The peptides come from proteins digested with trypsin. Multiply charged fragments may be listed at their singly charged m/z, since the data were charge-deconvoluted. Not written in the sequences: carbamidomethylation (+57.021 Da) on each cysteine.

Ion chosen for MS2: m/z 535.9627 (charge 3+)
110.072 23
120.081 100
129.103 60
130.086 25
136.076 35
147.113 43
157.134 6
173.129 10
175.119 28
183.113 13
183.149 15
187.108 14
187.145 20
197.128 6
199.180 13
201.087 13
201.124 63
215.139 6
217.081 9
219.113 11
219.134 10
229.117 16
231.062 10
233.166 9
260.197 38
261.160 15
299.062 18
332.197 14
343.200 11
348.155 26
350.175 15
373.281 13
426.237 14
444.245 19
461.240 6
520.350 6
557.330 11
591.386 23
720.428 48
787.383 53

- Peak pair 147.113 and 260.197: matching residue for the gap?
  Spacing 113.084 -> leucine or isoleucine (L/I), residue mass 113.084.

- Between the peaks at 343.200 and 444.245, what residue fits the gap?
  The separation is 101.045, consistent with threonine (T) at residue mass 101.048.

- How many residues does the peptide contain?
  The peptide is 14 residues long.

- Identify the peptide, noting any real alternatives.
  KVDTIDDVEAFLLK - very strong

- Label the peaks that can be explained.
  120.081 Imm-F; 129.103 y1-H2O; 130.086 y1-NH3; 147.113 y1; 187.145 y3 2+; 197.128 int TI-H2O; 201.087 int EA; 201.124 int ID-CO; 215.139 int TI; 217.081 int DT; 219.113 int AF; 229.117 int ID; 231.062 int DD; 233.166 int FL-CO; 260.197 y2; 261.160 int FL; 332.197 int AFL; 343.200 b3; 348.155 int EAF; 373.281 y3; 426.237 b4-H2O; 444.245 b4; 461.240 int EAFL; 520.350 y4; 557.330 b5; 591.386 y5; 720.428 y6; 787.383 b7

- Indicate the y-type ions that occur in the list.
  y1, y2, y3, y4, y5 and y6.

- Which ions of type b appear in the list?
  b3, b4, b5 and b7.

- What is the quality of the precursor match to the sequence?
  The calculated m/z equals 535.9627; accordingly, the error equals +0.1 ppm.